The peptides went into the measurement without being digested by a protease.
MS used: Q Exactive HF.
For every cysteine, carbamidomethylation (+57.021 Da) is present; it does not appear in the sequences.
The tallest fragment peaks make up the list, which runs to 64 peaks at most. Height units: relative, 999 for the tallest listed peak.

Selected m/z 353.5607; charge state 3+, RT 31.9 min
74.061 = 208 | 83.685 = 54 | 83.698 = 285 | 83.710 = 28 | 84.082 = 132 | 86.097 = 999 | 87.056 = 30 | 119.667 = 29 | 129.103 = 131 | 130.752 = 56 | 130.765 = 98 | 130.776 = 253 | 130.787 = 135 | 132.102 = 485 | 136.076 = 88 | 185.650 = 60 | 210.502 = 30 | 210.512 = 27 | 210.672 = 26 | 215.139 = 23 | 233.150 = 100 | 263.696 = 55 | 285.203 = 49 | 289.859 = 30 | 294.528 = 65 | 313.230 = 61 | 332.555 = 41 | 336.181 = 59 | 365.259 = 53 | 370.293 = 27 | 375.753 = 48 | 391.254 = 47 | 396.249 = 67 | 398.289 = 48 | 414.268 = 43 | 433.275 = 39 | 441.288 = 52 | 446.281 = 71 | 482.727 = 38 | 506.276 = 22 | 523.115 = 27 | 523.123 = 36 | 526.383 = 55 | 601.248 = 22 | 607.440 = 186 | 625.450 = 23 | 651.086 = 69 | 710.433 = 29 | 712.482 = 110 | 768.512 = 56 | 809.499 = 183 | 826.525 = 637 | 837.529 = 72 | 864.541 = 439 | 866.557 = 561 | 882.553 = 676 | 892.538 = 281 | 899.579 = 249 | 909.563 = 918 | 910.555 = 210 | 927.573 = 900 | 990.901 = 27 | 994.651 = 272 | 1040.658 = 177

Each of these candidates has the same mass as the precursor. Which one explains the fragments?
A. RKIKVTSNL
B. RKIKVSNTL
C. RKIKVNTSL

Answer: B, RKIKVSNTL. Totals of matched b and y ions: 8 for A, 11 for B and 8 for C.

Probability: 0.99
Assigned peaks: [(132.102, "y1+"), (233.150, "y2+"), (285.203, "b2+"), (398.289, "b3+"), (526.383, "b4+"), (263.696, "b4++"), (625.450, "b5+"), (313.230, "b5++"), (712.482, "b6+"), (826.525, "b7+"), (927.573, "b8+"), (215.139, "y2-H2O+"), (607.440, "b5-H2O+"), (809.499, "b7-NH3+"), (909.563, "b8-H2O+"), (910.555, "b8-NH3+"), (370.293, "a3+"), (899.579, "a8+"), (74.061, "imm T"), (84.082, "imm K-NH3"), (86.097, "imm L/I"), (87.056, "imm N")]